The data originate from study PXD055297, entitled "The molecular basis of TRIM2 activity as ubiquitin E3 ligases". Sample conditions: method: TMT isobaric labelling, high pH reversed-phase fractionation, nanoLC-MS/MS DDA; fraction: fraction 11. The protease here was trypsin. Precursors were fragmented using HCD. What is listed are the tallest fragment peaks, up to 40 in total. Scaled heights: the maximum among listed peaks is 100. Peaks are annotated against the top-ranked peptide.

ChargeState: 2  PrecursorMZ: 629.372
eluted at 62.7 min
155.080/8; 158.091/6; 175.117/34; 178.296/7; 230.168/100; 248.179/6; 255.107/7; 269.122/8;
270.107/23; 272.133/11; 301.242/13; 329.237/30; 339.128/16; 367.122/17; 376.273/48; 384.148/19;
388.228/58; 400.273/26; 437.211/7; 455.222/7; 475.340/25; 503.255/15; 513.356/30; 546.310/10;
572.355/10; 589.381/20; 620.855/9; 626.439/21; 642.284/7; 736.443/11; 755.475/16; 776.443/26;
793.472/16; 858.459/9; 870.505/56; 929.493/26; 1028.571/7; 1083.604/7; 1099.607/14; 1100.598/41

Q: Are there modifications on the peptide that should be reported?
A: Yes: a TMT 6/10/11-plex tag on the N-terminus.

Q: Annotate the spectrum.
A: y1 = 175.117; y3 = 388.228; y4 = 503.255; y7 = 858.459; y8 = 929.493; b1 = 329.237; b2 = 400.273; b3 = 513.356; b4 = 626.439; b5 = 755.475; b6 = 870.505; y1-NH3 = 158.091; y2-NH3 = 272.133; a1 = 301.242; precursor-NH3^2 = 620.855; whole tag = 230.168

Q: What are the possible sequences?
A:
  (+229.16)-VALLEDVNR - 99%

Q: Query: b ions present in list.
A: b1, b2, b3, b4, b5 and b6.